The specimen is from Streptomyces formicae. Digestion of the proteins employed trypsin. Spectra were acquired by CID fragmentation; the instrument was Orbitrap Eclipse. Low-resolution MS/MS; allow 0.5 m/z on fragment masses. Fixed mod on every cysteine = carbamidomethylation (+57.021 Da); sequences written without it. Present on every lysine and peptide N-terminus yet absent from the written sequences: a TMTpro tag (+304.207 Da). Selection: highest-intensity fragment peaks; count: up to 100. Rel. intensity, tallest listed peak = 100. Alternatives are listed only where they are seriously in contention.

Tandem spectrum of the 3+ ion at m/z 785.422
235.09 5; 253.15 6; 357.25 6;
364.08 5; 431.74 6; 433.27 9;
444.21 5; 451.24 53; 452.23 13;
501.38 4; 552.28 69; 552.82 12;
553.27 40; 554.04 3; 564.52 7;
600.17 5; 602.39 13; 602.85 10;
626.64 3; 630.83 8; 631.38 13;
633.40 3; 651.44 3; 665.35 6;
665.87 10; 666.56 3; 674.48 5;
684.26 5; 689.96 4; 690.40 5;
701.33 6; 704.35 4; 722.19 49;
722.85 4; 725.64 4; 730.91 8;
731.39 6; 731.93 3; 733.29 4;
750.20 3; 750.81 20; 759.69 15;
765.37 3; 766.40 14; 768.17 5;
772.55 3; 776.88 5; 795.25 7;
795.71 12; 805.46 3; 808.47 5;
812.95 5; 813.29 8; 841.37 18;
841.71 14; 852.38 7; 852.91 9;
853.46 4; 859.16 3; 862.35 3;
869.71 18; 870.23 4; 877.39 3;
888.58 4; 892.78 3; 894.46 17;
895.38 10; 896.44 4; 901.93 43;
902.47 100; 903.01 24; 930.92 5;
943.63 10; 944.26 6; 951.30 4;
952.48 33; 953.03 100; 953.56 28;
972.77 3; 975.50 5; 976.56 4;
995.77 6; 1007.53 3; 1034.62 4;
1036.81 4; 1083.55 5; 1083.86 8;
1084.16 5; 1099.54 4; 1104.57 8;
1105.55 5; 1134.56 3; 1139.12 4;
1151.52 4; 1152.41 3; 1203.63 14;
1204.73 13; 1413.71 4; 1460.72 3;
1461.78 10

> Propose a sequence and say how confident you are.
- SLQATGLEVGSIQDVTPTPH [0.99]

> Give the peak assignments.
y2-H2O (235.09); y2 (253.15); y4-H2O (433.27); y4 (451.24); y4 13C (452.23); y5 (552.28); b8(2+) (552.82); b9(2+) (602.39); b10(2+) (630.83); b3 (633.40); y6 (651.44); b11-H2O(2+) or b11-NH3(2+) (665.87); b11(2+) (674.48); y13(2+) (690.40); b4 (704.35); b12-H2O(2+) (722.19); b12(2+) (730.91); y7 (766.40); b5 (805.46); y8-NH3 (877.39); y8 (894.46); y8 13C (895.38); b15(2+) (902.47); b16-H2O(2+) (943.63); b16(2+) (952.48); b7 (975.50); b7 13C (976.56); y9 (1007.53); b8 (1104.57); b8 13C (1105.55); y11-NH3 (1134.56); y11 (1151.52); y11 13C (1152.41); b9 (1203.63); b9 13C (1204.73)

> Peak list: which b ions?
b3, b4, b5, b7, b8, b9, b10, b11, b12, b15 and b16.